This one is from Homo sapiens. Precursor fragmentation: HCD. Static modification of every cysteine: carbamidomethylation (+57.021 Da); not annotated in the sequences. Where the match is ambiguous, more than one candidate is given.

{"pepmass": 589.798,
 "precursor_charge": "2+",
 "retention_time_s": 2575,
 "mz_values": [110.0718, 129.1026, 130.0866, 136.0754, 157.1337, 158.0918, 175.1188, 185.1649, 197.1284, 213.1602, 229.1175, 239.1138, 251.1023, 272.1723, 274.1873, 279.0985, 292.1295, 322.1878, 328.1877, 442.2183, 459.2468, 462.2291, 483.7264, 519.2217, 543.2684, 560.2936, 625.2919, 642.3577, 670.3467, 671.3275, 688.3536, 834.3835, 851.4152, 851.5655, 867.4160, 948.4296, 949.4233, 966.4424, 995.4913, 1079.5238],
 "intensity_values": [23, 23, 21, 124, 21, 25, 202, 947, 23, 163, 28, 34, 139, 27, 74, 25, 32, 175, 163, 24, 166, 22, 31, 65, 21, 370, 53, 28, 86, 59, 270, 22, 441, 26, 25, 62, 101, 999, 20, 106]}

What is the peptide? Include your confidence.
#1 VIDYQTHFR [99%]

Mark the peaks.
y7 (966.4424), a2 (185.1649), y6 (851.4152), y4 (560.2936), y5 (688.3536), y1 (175.1188), y2 (322.1878), y3 (459.2468), b2 (213.1602), b3 (328.1877), int(DY-CO) (251.1023), immonium Y (136.0754), y8 (1079.5238), y7-NH3 (949.4233), y5-H2O (670.3467), y7-H2O (948.4296), y5-NH3 (671.3275), int(TH) (239.1138), int(YQ) (292.1295), y7^2+ (483.7264), int(ID) (229.1175), int(DY) (279.0985), y1-NH3 (158.0918), y3-NH3 (442.2183), immonium H (110.0718), y6-NH3 (834.3835), y4-NH3 (543.2684)

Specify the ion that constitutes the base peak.
m/z 966.4424 is identified as y7, representing the last 7 residues (DYQTHFR), charge 1+.